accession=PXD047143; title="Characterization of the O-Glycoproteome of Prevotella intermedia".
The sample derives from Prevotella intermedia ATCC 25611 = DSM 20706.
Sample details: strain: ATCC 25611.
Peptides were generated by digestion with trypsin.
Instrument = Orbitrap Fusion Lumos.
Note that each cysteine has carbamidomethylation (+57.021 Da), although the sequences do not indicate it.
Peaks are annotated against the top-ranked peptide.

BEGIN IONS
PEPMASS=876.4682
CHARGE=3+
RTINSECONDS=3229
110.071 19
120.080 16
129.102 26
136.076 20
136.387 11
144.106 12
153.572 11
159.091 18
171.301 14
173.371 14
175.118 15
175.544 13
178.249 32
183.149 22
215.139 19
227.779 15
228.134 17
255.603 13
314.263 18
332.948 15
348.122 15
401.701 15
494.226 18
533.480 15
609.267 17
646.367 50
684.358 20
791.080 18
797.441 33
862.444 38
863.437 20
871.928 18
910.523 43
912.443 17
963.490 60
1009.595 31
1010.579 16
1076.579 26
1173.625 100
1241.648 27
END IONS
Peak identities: 120.080 = imm. F | 175.118 = y1 | 215.139 = LT internal | 228.134 = VQ internal | 646.367 = y5 | 684.358 = b6 | 797.441 = b7 | 862.444 = y7 | 910.523 = b8 | 963.490 = y8 | 1009.595 = b9 | 1076.579 = y9 | 1173.625 = y10
Leading candidate: PKDELTILVQTTDPLTSEPFNLR (90%)
Molecular formula: C117H191N29O39
Calculated mass: 2626.3854 Da
Bonds covered: 10 of 22
Neutral mass: 2626.383 Da
Termini: one end was not made by the enzyme